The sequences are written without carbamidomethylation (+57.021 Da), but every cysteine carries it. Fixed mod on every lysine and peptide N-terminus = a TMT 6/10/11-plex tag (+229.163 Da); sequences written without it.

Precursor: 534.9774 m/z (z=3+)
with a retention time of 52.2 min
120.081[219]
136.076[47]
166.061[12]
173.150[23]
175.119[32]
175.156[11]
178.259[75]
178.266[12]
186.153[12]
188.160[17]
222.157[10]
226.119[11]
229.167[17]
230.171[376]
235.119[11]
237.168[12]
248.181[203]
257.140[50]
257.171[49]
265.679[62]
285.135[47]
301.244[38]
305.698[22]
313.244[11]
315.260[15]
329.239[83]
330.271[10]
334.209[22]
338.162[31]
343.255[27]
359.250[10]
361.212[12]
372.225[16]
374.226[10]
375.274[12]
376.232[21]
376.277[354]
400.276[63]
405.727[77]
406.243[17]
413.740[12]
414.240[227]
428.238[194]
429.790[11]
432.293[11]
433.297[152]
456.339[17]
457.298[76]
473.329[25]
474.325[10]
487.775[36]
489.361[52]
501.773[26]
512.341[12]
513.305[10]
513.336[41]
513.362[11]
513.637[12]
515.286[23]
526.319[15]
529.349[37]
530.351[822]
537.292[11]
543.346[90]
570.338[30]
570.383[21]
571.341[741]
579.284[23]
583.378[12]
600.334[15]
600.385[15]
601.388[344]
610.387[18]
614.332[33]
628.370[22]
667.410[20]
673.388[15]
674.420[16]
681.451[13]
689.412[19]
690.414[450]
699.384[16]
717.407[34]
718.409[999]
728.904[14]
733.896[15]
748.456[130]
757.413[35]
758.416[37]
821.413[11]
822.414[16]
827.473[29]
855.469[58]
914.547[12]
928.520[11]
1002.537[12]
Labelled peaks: 120.081 imm(F), 226.119 internal APG, 230.171 whole tag, 257.140 internal FH-28, 265.679 y3(2+), 285.135 internal FH, 301.244 a1, 329.239 b1, 359.250 y1-17, 376.277 y1, 400.276 b2, 428.238 b6(2+), 433.297 y2, 457.298 b3, 501.773 b7(2+), 512.341 y3-18, 530.351 y3, 537.292 b8(2+), 543.346 a4, 571.341 b4, 583.378 y4-18, 601.388 y4, 614.332 b10(2+), 690.414 a5, 718.409 b5, 748.456 y5, 827.473 a6, 855.469 b6, 1002.537 b7
ID: VAGNFHFAPGK
Estimated probability: 99%
Modifications: only the fixed ones; Molecular formula: C70[13C]8H117N17[15N]2O17; Calculated monoisotopic mass: 1601.9084 Da; Mass error: +1.2 ppm; Cleavages seen: 10 of 10; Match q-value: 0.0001; Observed mass: 1601.910 Da

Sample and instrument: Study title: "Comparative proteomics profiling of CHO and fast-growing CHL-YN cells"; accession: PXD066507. Source organism: Cricetulus griseus. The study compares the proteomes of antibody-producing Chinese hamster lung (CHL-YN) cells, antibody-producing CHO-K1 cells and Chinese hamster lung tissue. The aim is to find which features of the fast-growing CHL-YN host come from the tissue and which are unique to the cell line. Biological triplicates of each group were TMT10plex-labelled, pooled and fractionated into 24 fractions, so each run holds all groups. Cleavage enzyme: trypsin. MS/MS on Orbitrap Fusion Lumos, fragmentation by HCD.